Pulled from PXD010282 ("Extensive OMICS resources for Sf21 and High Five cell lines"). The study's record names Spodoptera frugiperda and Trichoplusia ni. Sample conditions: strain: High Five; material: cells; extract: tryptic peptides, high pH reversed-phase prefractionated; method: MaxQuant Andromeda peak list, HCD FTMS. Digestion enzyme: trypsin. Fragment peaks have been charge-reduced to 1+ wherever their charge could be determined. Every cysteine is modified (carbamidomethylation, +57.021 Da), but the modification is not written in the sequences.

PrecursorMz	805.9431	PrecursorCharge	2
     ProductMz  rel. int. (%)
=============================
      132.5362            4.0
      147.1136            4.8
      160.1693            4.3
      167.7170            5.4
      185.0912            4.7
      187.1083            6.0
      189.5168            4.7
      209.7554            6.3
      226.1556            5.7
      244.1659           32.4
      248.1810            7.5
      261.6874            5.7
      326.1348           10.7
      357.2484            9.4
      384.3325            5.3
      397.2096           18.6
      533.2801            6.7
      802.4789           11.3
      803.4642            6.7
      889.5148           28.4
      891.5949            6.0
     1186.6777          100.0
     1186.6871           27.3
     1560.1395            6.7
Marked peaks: y1 147.1136; y2-H2O 226.1556; y2 244.1659; b3 326.1348; y3 357.2484; y8 802.4789; y9 889.5148; y12 1186.6871
Interpretation: (-17.03)-QVDVPSLSGAFGILPK
Estimated confidence: probable
Other possibilities: -
Modified residues: cyclisation to pyroglutamate on the N-terminus
Elemental formula: C75H119N17O22
Share of listed intensity explained: 40%
Bonds covered: 7 of 15
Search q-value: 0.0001
Protein match: F-ATPase delta subunit (LOC113497650, A0A7E5VYC2)
Location: 48-63
Taxon: Trichoplusia ni
Stretches of unproven order: Q1-D3, P5-L7, G9-I13